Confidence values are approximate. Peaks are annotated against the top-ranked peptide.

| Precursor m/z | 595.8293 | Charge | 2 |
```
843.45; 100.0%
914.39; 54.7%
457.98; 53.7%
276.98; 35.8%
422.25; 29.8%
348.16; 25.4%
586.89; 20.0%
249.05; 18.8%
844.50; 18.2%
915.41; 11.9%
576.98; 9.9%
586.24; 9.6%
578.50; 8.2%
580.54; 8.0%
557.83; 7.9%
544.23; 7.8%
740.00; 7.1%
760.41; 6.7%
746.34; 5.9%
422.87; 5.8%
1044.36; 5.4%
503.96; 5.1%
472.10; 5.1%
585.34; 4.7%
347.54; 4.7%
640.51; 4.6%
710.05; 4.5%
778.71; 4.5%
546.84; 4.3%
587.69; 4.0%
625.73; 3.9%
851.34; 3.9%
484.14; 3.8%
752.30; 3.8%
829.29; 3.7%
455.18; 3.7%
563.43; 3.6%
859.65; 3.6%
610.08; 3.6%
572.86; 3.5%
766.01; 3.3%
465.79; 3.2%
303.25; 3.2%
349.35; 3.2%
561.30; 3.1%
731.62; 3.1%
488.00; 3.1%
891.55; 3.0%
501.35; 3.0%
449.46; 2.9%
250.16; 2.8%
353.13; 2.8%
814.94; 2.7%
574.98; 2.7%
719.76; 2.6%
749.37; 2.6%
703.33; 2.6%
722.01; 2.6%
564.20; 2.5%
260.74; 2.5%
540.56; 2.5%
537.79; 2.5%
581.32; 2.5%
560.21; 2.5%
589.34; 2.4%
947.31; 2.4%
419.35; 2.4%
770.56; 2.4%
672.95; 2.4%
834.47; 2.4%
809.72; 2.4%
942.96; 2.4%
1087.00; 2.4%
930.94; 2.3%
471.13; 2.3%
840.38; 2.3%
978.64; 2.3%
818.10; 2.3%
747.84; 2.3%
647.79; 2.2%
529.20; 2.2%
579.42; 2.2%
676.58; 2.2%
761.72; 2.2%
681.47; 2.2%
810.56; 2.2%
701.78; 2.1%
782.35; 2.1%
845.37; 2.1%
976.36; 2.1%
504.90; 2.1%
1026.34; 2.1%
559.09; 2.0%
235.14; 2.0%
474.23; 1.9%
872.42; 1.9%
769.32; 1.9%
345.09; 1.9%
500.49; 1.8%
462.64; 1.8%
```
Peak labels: y5 at 348.16; y9 at 760.41; b5 at 544.23; b8 +VEA at 843.45; parent-H2O++ at 586.89; b8 M+1 at 844.50
Candidate peptides:
1) FLAVIVEASGGGA (confidence 60%)
2) YLAPSGPSGTLK (confidence 10%)

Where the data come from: Sample origin: Homo sapiens. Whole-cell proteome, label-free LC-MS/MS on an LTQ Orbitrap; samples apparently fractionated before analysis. Experimental condition: strain: ABC-1; material: cells; health: lung adenocarcinoma. For digestion, trypsin was used. The mass spectrometer used was LTQ Orbitrap, with CID as the fragmentation method. The fragment scans are low resolution (about ±0.5 m/z).